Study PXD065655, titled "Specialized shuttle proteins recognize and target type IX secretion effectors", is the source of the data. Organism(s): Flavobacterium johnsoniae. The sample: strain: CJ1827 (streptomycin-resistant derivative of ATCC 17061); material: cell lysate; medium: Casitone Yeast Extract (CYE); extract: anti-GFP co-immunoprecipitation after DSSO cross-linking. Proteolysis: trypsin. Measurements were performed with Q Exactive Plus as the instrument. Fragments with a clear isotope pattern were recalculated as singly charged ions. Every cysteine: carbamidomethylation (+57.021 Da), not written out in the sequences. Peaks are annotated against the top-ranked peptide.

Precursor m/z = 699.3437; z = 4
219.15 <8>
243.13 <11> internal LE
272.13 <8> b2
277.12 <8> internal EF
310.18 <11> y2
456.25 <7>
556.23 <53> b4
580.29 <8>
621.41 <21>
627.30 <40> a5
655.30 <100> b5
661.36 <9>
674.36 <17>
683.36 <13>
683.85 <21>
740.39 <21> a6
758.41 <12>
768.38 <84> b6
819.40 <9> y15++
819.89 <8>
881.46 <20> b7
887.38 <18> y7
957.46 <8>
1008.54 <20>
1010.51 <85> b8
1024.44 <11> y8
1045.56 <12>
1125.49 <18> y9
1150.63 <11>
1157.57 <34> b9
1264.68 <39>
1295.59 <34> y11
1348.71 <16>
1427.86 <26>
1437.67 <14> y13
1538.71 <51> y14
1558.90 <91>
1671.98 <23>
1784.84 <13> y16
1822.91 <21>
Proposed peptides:
- RDHM[Oxidation]VLLEFVTAAGITHGM[Dioxidation]DELYK (fairly confident, 85%)
Mods: oxidation on M4 and dioxidation on M19; Molecular formula: C122H192N32O39S2; Calculated monoisotopic mass: 2793.3466 Da; Matched intensity: 62%; Backbone bonds with an ion: 14 of 23; Neutral mass: 2793.346 Da; Order not fixed by the main ion series: R1-D2, H3-M4, G14-I15, G18-L22, Y23-K24